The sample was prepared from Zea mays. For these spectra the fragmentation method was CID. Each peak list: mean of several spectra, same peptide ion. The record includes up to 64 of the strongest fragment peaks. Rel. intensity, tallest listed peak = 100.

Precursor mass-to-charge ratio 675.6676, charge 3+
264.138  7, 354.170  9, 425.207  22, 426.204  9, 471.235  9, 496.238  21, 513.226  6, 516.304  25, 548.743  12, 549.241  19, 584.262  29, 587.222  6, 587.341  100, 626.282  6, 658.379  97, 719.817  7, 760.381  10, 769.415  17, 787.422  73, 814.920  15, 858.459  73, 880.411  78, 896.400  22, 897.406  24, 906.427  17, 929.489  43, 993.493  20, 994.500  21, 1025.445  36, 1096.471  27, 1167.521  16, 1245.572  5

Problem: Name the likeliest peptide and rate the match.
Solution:
- GAGPAAAEGVDEAAAEAAELVR, 99%

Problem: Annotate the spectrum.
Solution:
mz,ion
516.304,y4
587.341,y5
658.379,y6
787.422,y7
858.459,y8
929.489,y9
354.170,b5
425.207,b6
496.238,b7
896.400,b11
1025.445,b12
1096.471,b13
1167.521,b14
769.415,y7-H2O
426.204,b6 M+1
897.406,b11 M+1

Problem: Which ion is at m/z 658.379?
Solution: It is y6 at m/z 658.379: the last 6 residues (AAELVR), charge 1+.

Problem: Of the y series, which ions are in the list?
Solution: y4, y5, y6, y7, y8 and y9.